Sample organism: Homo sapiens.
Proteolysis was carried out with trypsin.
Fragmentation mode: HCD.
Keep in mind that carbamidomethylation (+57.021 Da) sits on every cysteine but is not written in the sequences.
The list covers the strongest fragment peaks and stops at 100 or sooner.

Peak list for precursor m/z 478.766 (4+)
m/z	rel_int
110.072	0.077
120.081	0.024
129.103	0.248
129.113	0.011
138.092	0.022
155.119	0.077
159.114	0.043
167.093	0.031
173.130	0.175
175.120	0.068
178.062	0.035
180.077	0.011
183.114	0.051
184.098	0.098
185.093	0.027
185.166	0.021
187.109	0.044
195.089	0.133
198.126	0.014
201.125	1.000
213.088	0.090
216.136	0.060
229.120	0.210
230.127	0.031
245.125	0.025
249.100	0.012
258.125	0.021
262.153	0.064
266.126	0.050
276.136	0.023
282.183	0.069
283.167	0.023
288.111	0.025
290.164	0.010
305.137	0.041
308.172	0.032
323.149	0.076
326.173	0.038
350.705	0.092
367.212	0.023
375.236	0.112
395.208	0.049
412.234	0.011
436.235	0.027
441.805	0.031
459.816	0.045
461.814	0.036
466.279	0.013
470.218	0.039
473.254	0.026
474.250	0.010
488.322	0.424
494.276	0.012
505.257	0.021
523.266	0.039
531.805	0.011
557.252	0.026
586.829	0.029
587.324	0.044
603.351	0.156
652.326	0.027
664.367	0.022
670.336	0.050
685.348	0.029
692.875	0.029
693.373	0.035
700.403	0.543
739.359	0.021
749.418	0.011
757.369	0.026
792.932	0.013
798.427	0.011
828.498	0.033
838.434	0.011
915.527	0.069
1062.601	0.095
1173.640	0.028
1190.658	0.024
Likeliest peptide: N(deam)LVSLGHQFSKPDIISR, probability 0.99
Intensity explained: 74%
Protein match: Zinc finger imprinted 2 (ZIM2, Q9NZV7)
Position in protein: 211-227
Organism: Homo sapiens
Neutral mass: 1911.035 Da
Order not shown by the fragments: N1-L2
Peak labels:
110.072: immonium H
120.081: immonium F
129.113: immonium R
159.114: internal VS-CO
167.093: internal GH-CO
175.120: y1+
185.093: internal PD-CO
187.109: internal VS
195.089: internal GH
198.126: internal SK-H2O
201.125: a2+
213.088: internal PD
216.136: internal SK
229.120: b2+
245.125: y2-NH3+
262.153: y2+
266.126: internal HQ
276.136: internal QF
308.172: internal LGH
323.149: internal GHQ
326.173: internal PDI
350.705: y6++
375.236: y3+
395.208: internal SLGH
436.235: internal LGHQ
470.218: internal GHQF
488.322: y4+
531.805: y9++
586.829: y10-H2O++
587.324: y10-NH3++
603.351: y5+
664.367: y11++
692.875: y12++
693.373: y12++ M+1
700.403: y6+
749.418: y13++
792.932: y14++
828.498: y7+
915.527: y8+
1062.601: y9+
1173.640: y10-NH3+
1190.658: y10+